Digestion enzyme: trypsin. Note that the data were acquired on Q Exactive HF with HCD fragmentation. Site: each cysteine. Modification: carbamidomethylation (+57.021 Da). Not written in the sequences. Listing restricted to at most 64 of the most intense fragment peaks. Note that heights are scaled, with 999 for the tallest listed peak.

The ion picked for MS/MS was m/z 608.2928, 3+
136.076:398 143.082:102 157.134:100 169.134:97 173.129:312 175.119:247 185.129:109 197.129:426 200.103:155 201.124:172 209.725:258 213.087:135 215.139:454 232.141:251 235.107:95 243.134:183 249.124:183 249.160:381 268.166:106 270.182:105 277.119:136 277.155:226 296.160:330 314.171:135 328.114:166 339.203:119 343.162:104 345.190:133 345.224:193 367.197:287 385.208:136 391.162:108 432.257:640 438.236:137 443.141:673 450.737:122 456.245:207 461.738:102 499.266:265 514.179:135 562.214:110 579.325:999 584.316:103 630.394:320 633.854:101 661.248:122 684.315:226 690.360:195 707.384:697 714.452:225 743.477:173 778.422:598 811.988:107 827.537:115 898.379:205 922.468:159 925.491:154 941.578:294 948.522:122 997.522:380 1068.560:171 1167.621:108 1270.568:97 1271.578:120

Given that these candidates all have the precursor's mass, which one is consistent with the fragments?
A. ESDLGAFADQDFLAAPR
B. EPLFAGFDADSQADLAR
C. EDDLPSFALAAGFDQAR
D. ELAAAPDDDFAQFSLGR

Candidate D: ELAAAPDDDFAQFSLGR. For the b and y ions, the match counts are 1 for A, 1 for B, 1 for C and 15 for D.

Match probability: 99%
Explained peaks: int. AA (143.08), int. LA-CO (157.13), int. SL-CO (173.13), y1+ (175.12), int. LA (185.13), int. AQ (200.10), int. SL (201.12), int. PD (213.09), a2+ (215.14), y2+ (232.14), int. FS (235.11), b2+ (243.13), b3-H2O+ (296.16), b3+ (314.17), int. PDD (328.11), y6-H2O++ (345.19), y3+ (345.22), b4-H2O+ (367.20), b4+ (385.21), y4+ (432.26), b5-H2O+ (438.24), int. PDDD (443.14), b5+ (456.25), y5+ (579.33), int. PDDDFA (661.25), y12++ (684.32), y6-NH3+ (690.36), y6+ (707.38), y7+ (778.42), b9+ (898.38), y8+ (925.49), y11+ (1270.57), y11+ isotope (1271.58)